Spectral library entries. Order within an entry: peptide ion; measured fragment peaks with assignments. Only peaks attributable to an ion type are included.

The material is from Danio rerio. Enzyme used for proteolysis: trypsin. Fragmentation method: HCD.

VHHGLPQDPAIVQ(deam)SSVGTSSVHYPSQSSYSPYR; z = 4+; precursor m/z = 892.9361
273.136 ... 4 [internal-HY-28]
282.182 ... 7 [internal-PAI]
284.125 ... 4 [internal-DPA]
301.130 ... 5 [internal-HY]
308.172 ... 5 [internal-HGL]
341.146 ... 13 [internal-PQD]
374.194 ... 7 [b3]
431.215 ... 5 [b4]
435.236 ... 5 [y3]
442.723 ... 13 [b8^2+]
491.250 ... 21 [b9^2+]
509.236 ... 4 [internal-PQDPA]
516.305 ... 6 [a5]
522.267 ... 5 [y4]
526.768 ... 46 [b10^2+]
544.300 ... 34 [b5]
583.311 ... 33 [b11^2+]
632.845 ... 13 [b12^2+]
697.368 ... 9 [b13^2+]
736.335 ... 8 [y12^2+]
769.414 ... 6 [b7]
772.362 ... 4 [y6]
775.394 ... 4 [b15-18^2+]
859.396 ... 7 [y7]
872.901 ... 4 [y15^2+]
884.439 ... 30 [b8]
923.422 ... 5 [y16^2+]
951.937 ... 26 [y17^2+]
1001.469 ... 12 [y18^2+]
1044.988 ... 14 [y19^2+]
1052.528 ... 29 [b10]
1079.497 ... 4 [y20-18^2+]
1079.997 ... 6 [y20-17^2+]
1088.503 ... 26 [y20^2+]
1144.019 ... 10 [y21-18^2+]
1153.026 ... 21 [y21^2+]
1154.514 ... 4 [y10-17]
1165.613 ... 18 [b11]
1171.540 ... 100 [y10]
1202.563 ... 21 [y22^2+]
1259.108 ... 4 [y23^2+]
1264.678 ... 6 [b12]
1334.604 ... 33 [y11]
1471.662 ... 24 [y12]
Match confidence: 99%